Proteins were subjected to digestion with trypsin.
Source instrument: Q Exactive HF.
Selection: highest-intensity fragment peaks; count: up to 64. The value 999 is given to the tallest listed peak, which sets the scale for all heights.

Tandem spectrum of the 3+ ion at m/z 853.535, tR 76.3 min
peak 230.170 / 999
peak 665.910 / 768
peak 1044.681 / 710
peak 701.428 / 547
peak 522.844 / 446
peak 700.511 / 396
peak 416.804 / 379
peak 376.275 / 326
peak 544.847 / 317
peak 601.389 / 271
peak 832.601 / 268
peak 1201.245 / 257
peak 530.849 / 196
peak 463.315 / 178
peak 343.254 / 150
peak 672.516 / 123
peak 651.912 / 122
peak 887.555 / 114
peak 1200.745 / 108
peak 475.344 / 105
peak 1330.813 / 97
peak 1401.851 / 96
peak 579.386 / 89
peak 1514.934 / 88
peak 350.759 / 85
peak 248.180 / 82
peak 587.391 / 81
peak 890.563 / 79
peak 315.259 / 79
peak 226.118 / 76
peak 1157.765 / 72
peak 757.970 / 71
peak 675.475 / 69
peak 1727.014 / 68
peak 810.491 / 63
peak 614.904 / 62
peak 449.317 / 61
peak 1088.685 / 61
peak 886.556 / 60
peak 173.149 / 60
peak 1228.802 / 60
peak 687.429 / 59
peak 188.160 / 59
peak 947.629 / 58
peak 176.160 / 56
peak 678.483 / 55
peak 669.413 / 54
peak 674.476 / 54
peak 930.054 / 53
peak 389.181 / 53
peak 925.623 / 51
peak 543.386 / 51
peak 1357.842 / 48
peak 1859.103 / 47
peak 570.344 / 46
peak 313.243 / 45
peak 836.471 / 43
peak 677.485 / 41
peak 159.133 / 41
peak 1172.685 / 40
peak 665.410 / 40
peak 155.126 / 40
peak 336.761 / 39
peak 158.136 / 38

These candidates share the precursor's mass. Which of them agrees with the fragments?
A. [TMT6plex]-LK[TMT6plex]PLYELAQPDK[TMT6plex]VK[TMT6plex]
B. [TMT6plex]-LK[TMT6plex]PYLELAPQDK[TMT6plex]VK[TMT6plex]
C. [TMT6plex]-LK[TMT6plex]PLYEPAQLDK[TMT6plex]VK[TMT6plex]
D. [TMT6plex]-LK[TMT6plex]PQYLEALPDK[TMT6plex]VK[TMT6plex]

D fits best. Match counts for b and y ions: 15 for A, 11 for B, 11 for C and 29 for D.

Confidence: confident, 99%
Peak annotations:
- 230.170: tag ion
- 665.910: b(7) 2+
- 1044.681: y(5)
- 701.428: b(8) 2+
- 522.844: y(5) 2+
- 700.511: b(2)
- 416.804: y(3) 2+
- 376.275: y(1)
- 544.847: b(5) 2+
- 601.389: b(6) 2+
- 832.601: y(3)
- 463.315: b(4) 2+
- 343.254: b(1)
- 672.516: a(2)
- 475.344: y(2)
- 1330.813: b(7)
- 1401.851: b(8)
- 579.386: y(6) 2+
- 1514.934: b(9)
- 350.759: b(2) 2+
- 315.259: a(1)
- 226.118: int. PQ
- 1157.765: y(6)
- 757.970: b(9) 2+
- 1727.014: b(11)
- 614.904: y(7) 2+
- 1088.685: b(5)
- 1228.802: y(7)
- 947.629: y(4)
- 669.413: int. PDK[TMT6plex]V
- 930.054: y(12) 2+
- 389.181: int. PQY
- 925.623: b(4)
- 1357.842: y(8)
- 1859.103: y(12)
- 570.344: int. PDK[TMT6plex]